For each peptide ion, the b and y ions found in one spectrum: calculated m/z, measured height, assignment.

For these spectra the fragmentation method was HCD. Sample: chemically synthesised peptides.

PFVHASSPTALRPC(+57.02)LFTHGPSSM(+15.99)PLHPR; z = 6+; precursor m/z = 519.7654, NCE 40
137.082 1 y3^3
175.119 47 y1
205.119 8 y3^2
241.132 55 b4^2
245.128 42 b2
261.661 1 y4^2
272.172 100 y2
276.650 15 b5^2
310.187 15 y5^2
320.166 20 b6^2
344.197 16 b3
346.511 3 y9^3
363.682 7 b7^2
409.231 75 y3
411.205 2 y11^3
427.221 2 y7^2
470.737 4 y8^2
481.256 33 b4
519.263 7 y9^2
522.315 20 y4
547.774 5 y10^2
552.293 10 b5
616.304 5 y11^2
619.367 89 y5
628.326 6 b17^3
639.325 7 b6
669.333 4 y17^3
681.370 3 b13^2
726.357 8 b7
754.381 5 b21^3
761.385 7 b14^2
764.389 4 y20^3
766.403 5 y6
817.927 3 b15^2
853.435 5 y7
925.445 3 y16^2
940.467 4 y8
1037.520 3 y9
1094.541 3 y10

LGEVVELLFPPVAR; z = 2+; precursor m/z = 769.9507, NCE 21
171.113 1 b2
175.119 2 y1
246.156 6 y2
300.155 6 b3
345.224 1 y3
399.224 11 b4
442.277 3 y4
498.292 11 b5
521.308 1 y9^2
539.330 100 y5
570.842 1 y10^2
620.377 1 y11^2
627.335 13 b6
684.898 1 y12^2
686.398 68 y6
740.419 26 b7
799.482 30 y7
853.503 32 b8
912.567 13 y8
1000.571 36 b9
1041.609 19 y9
1097.624 1 b10
1140.678 10 y10
1194.677 1 b11
1239.746 1 y11
1293.745 2 b12
1364.782 1 b13

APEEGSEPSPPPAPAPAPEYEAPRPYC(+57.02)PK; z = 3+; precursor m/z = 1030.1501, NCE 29
147.113 1 y1
169.097 14 b2
244.166 9 y2
298.140 7 b3
404.196 2 y3
427.182 9 b4
459.237 3 y7^2
484.204 6 b5
494.755 4 y8^2
559.277 1 y9^2
571.236 7 b6
640.808 5 y10^2
664.312 3 y5
700.278 43 b7
753.856 53 y12^2
789.375 3 y13^2
797.331 3 b8
837.901 52 y14^2
873.419 3 y15^2
884.363 30 b9
917.466 10 y7
921.946 39 y16^2
957.464 3 y17^2
981.416 5 b10
988.503 8 y8
1005.991 13 y18^2
1054.517 33 y19^2
1078.469 3 b11
1103.043 100 y20^2
1117.546 4 y9
1146.560 6 y21^2
1175.521 1 b12
1195.086 36 y22^2
1246.559 19 b13
1259.607 2 y23^2
1280.609 5 y10
1303.123 2 y24^2
1331.634 2 y25^2
1343.611 1 b14
1409.652 2 y11
1414.649 11 b15
1423.142 1 b27^2
1460.677 1 y27^2
1506.705 18 y12
1577.742 3 y13
1582.738 3 b17
1674.794 12 y14
1745.832 1 y15
1842.884 6 y16
1913.921 1 y17

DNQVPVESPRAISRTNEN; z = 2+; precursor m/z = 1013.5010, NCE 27
230.077 1 b2
358.136 14 b3
457.204 9 b4
579.305 1 y10^2
622.821 16 y11^2
687.342 1 y12^2
775.408 2 b14^2
785.403 6 y14^2
834.937 3 y15^2
898.966 6 y16^2
904.448 2 y8
947.474 34 b17^2
955.988 100 y17^2
1122.554 2 b10

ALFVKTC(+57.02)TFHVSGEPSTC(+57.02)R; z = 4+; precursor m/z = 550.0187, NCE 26
175.119 5 y1
185.128 31 b2
310.645 89 y5^2
332.197 5 b3
436.197 39 y3
523.229 33 y4
565.256 5 y10^2
589.603 7 y15^3
603.310 6 b10^2
620.282 32 y5
671.649 100 y17^3
696.361 4 b12^2
709.343 6 y18^3
724.871 16 b13^2
789.393 82 b14^2
819.854 16 y14^2
883.901 12 y15^2
893.378 6 y8

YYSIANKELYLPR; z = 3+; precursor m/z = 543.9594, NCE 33
175.119 47 y1
272.172 31 y2
327.134 19 b2
385.256 15 y3
414.166 6 b3
516.795 11 y8^2
548.319 37 y4
552.314 28 y9^2
608.856 16 y10^2
623.311 6 b10^2
652.372 100 y11^2
661.403 30 y5
679.853 8 b11^2
733.904 22 y12^2
790.446 32 y6
918.541 12 y7
1032.584 11 y8
1103.621 13 y9

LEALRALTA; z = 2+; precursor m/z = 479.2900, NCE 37
191.103 15 y2
243.134 24 b2
292.182 1 b5^2
314.171 5 b3
327.700 1 b6^2
531.325 7 y5
583.356 7 b5
644.409 20 y6
654.393 12 b6
715.446 100 y7
767.477 9 b7
844.489 45 y8
868.525 1 b8

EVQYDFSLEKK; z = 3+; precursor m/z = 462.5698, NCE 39
147.113 49 y1
229.118 9 b2
259.171 2 y4^2
275.208 95 y2
302.687 4 y5^2
357.177 5 b3
376.221 12 y6^2
404.250 35 y3
433.735 8 y7^2
515.266 2 y8^2
517.334 38 y4
604.366 100 y5
751.435 41 y6
866.462 39 y7
1029.525 7 y8

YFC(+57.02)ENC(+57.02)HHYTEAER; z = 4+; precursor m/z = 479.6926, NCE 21
175.119 3 y1
188.103 1 y3^2
303.148 1 y5^2
304.162 1 y2
311.139 8 b2
375.199 4 y3
383.473 1 b8^3
384.680 2 y6^2
401.505 1 y9^3
437.827 1 b9^3
439.519 1 y10^3
453.209 2 y7^2
471.170 1 b3
471.510 4 b10^3
482.534 3 y11^3
504.241 7 y4
514.524 2 b11^3
521.739 2 y8^2
535.877 100 y12^3
538.203 1 b12^3
574.705 4 b8^2
581.217 1 b13^3
584.900 75 y13^3
601.754 2 y9^2
605.289 4 y5
656.237 1 b9^2
658.775 4 y10^2
706.761 1 b10^2
723.297 6 y11^2
768.352 1 y6
771.282 1 b11^2
803.312 2 y12^2

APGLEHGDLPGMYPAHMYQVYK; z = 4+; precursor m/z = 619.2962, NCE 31
147.113 53 y1
169.097 39 b2
226.119 16 b3
310.176 36 y2
339.203 7 b4
389.180 21 b8^2
409.245 6 y3
468.245 9 b5
484.737 41 y7^2
520.255 6 y8^2
528.916 86 y13^3
568.781 71 y9^2
605.304 6 b6
650.313 34 y10^2
700.366 27 y5
715.833 5 y11^2
722.336 23 b20^3
744.344 45 y12^2
769.363 33 y20^3
777.353 34 b8
792.871 100 y13^2
801.714 5 y21^3
822.385 7 b16^2
831.407 37 y6
849.413 13 y14^2
890.437 29 b9
935.437 11 y16^2
968.466 18 y7
1039.503 12 y8
1136.556 65 y9
1299.619 9 y10
1338.615 5 b13

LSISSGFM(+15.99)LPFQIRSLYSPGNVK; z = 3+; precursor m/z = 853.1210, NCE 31
147.113 8 y1
201.123 50 b2
246.181 8 y2
314.207 6 b3
360.224 3 y3
401.239 10 b4
514.298 38 y5
560.809 6 y10^2
601.330 14 y6
617.351 2 y11^2
681.380 6 y12^2
692.361 3 b7
754.915 5 y13^2
764.394 8 y7
803.441 100 y14^2
859.983 42 y15^2
933.501 38 y16^2
964.510 3 y9
1007.035 20 y17^2
1022.532 3 b18^2
1035.546 47 y18^2
1049.534 3 b10
1071.059 3 b19^2
1079.062 43 y19^2
1120.611 3 y10
1122.578 69 y20^2
1179.120 10 y21^2
1222.636 7 y22^2
1605.875 12 y14

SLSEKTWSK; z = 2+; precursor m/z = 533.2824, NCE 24
147.113 12 y1
201.123 51 b2
234.145 12 y2
288.155 9 b3
389.708 1 y6^2
417.198 4 b4
420.224 6 y3
433.224 100 y7^2
460.230 1 b8^2
489.766 19 y8^2
521.272 17 y4
545.293 4 b5
646.341 4 b6
649.367 15 y5
778.409 15 y6
832.420 4 b7
865.441 97 y7
919.452 8 b8
978.525 1 y8

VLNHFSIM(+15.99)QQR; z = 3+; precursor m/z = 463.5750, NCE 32
175.119 31 y1
213.160 19 b2
232.634 1 b4^2
289.639 8 y4^2
303.178 30 y2
306.169 1 b5^2
346.181 4 y5^2
349.685 3 b6^2
431.236 100 y3
464.262 20 b4
531.761 55 y8^2
578.271 85 y4
588.783 29 y9^2
611.330 17 b5
645.325 24 y10^2
691.356 16 y5
698.362 51 b6
778.388 58 y6
811.446 9 b7
925.456 53 y7
958.482 1 b8
1062.515 4 y8